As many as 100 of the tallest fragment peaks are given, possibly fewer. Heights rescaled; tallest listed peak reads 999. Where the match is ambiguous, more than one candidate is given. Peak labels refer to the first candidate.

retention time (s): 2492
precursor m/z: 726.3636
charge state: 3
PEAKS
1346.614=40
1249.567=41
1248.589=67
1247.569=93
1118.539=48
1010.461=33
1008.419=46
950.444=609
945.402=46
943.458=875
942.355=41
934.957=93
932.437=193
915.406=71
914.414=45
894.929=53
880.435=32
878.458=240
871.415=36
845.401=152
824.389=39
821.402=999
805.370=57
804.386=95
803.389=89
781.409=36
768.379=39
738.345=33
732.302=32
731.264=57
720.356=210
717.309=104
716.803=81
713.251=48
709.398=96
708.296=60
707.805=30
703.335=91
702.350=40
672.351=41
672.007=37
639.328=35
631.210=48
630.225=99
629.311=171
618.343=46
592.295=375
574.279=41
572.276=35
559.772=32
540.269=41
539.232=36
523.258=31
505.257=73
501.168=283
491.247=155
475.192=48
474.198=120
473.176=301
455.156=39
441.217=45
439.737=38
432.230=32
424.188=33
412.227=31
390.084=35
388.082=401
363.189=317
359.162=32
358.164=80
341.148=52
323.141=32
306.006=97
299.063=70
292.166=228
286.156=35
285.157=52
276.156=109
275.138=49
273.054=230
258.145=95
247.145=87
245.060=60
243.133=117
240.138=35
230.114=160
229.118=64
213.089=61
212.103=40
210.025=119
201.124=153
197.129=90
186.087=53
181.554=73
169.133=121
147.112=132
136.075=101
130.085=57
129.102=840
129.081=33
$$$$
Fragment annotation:
ion	m/z
y1	147.112
y2	276.156
y4	505.257
y5	618.343
y6	781.409
y7	878.458
y7(2+)	439.737
y9	1118.539
y9(2+)	559.772
y10	1247.569
y11	1346.614
y14(2+)	845.401
y15(2+)	894.929
y16(2+)	943.458
y16(3+)	629.311
y17(3+)	672.007
b2	292.166
y1-H2O	129.102
y1-NH3	130.085
y2-H2O	258.145
y16-NH3(2+)	934.957
b2-NH3	275.138
prec-H2O(3+)	720.356
Y immonium	136.075
Top hit: YKPVTNQVECHPYLTQEK
Confidence: 99%
Mods: none | Precursor error: +3.1 ppm | Matched intensity: 33% | Backbone bonds with an ion: 13 of 17 | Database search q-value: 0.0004 | Observed mass: 2176.069 Da

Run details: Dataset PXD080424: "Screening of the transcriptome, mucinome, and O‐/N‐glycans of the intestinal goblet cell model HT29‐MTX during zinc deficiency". The sample was prepared from Homo sapiens. Proteins were proteolysed with trypsin. Mass spectrometer: Orbitrap Eclipse. Fragmentation method: HCD.